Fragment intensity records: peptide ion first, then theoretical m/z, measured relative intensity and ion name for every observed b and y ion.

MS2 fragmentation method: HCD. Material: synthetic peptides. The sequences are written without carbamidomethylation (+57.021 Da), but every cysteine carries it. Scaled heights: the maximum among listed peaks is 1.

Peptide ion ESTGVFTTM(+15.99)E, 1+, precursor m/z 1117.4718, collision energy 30
295.096 | 1.00 <y2>
318.130 | 0.06 <b3>
375.151 | 0.17 <b4>
396.144 | 0.70 <y3>
474.219 | 0.34 <b5>
497.191 | 0.38 <y4>
621.288 | 0.12 <b6>
644.260 | 0.39 <y5>

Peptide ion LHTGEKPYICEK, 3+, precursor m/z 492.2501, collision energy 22
251.150 | 0.37 <b2>
405.197 | 0.21 <y6 2+>
562.276 | 0.11 <y9 2+>
612.800 | 1.00 <y10 2+>
681.330 | 0.05 <y11 2+>
809.386 | 0.11 <y6>

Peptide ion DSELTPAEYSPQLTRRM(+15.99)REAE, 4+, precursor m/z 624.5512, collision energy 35
148.060 | 0.21 <y1>
203.066 | 0.16 <b2>
332.109 | 0.21 <b3>
445.193 | 0.05 <b4>
468.246 | 0.05 <y11 3+>
546.241 | 0.05 <b5>
551.611 | 0.02 <y13 3+>
589.309 | 0.02 <y9 2+>
618.304 | 0.09 <y15 3+>
650.655 | 1.00 <y16 3+>
653.338 | 0.06 <y10 2+>
684.337 | 0.25 <y17 3+>
701.865 | 0.17 <y11 2+>
745.381 | 0.11 <y12 2+>
826.912 | 0.16 <y13 2+>
891.434 | 0.13 <y14 2+>
926.952 | 0.23 <y15 2+>
975.479 | 0.13 <y16 2+>

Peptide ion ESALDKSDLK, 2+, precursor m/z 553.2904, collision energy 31
147.113 | 0.34 <y1>
217.082 | 0.07 <b2>
260.197 | 1.00 <y2>
288.119 | 0.13 <b3>
353.193 | 0.02 <y6 2+>
375.224 | 0.03 <y3>
401.203 | 0.02 <b4>
409.735 | 0.07 <y7 2+>
445.253 | 0.17 <y8 2+>
462.256 | 0.12 <y4>
488.769 | 0.23 <y9 2+>
516.230 | 0.04 <b5>
590.351 | 0.20 <y5>
644.325 | 0.01 <b6>
705.378 | 0.44 <y6>
731.357 | 0.02 <b7>
818.462 | 0.26 <y7>
846.384 | 0.42 <b8>
889.499 | 0.24 <y8>
959.468 | 0.06 <b9>
976.531 | 0.06 <y9>

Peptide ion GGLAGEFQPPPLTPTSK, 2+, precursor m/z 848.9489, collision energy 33
228.134 | 0.11 <b3>
234.145 | 0.03 <y2>
299.171 | 0.05 <b4>
335.193 | 0.01 <y3>
356.193 | 0.03 <b5>
420.745 | 0.02 <y8 2+>
432.245 | 0.23 <y4>
469.271 | 0.04 <y9 2+>
485.235 | 0.05 <b6>
533.293 | 0.07 <y5>
632.304 | 0.05 <b7>
743.430 | 0.08 <y7>
760.362 | 0.03 <b8>
840.483 | 0.26 <y8>
937.535 | 1.00 <y9>
1065.594 | 0.02 <y10>
1212.662 | 0.03 <y11>
1398.726 | 0.02 <y13>